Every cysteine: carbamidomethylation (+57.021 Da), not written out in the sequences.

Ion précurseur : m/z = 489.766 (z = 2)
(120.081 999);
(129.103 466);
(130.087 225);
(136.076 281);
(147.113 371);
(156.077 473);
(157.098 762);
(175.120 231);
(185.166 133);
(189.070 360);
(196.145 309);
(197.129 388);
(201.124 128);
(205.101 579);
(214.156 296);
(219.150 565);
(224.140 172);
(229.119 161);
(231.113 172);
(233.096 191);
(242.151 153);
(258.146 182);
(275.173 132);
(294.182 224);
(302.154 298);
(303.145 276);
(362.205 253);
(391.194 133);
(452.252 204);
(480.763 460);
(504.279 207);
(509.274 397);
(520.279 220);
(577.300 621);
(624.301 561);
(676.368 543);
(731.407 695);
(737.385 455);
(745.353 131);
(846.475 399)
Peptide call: QLLDFSQK [very strong]
Formula: C44H71N11O14 | Monoisotopic mass: 977.5182 Da | Cleavages seen: 6 of 7 | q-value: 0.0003 | Source protein: Exportin-1 (XPO1, O14980) | Residues: 15-22 | Species: Homo sapiens | Measured neutral mass: 977.517 Da | Stretches of unproven order: Q1-L2
Annotation: 147.113 (y1), 275.173 (y2), 362.205 (y3), 509.274 (y4), 624.301 (y5), 737.385 (y6), 242.151 (b2), 129.103 (y1-H2O), 130.087 (y1-NH3), 258.146 (y2-NH3), 224.140 (b2-H2O), 452.252 (b4-H2O), 214.156 (a2), 480.763 (p-H2O++), 120.081 (F immonium)

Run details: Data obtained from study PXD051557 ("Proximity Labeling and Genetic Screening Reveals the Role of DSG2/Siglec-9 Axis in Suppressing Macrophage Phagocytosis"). The sample was prepared from Homo sapiens. Sample details: strain: A375 melanoma cell line; material: cells; extract: streptavidin enrichment of biotinylated proteins. Proteolytic enzyme: trypsin. The instrument was Q Exactive, and the fragmentation method was HCD.